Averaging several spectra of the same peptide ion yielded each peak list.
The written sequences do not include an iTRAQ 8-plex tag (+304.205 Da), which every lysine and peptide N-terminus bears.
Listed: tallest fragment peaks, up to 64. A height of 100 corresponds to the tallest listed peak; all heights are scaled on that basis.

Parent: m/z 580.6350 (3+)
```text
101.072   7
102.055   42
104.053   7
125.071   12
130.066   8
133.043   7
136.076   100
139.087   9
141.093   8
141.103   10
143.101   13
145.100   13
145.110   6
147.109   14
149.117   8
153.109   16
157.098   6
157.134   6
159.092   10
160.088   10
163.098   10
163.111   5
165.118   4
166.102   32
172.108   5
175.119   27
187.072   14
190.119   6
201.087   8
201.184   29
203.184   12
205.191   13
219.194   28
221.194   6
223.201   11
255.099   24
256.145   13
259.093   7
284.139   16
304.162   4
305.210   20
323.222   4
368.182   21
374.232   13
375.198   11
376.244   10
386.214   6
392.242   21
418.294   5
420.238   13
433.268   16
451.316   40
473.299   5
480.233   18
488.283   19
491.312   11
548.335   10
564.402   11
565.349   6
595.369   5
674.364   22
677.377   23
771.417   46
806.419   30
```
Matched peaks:
- immonium E, 102.055
- immonium Y, 136.076
- immonium W, 159.092
- y1, 175.119
- y2, 304.162
- whole tag, 305.210
- y3, 375.198
- y6++, 386.214
- b1, 392.242
- b2-H2O, 473.299
- y4, 488.283
- b2, 491.312
- b3, 548.335
- y5, 674.364
- b4, 677.377
- y6, 771.417
- b5, 806.419
Assignment: SVGEEYPWLAER
Posterior probability: 0.99
Also possible: none found
Modified residues: only the fixed ones | Molecular formula: C72[13C]7H118N19[15N]O24 | Species: Escherichia coli

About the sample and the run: In terms of species, the sample is from Escherichia coli. Fragmented using HCD.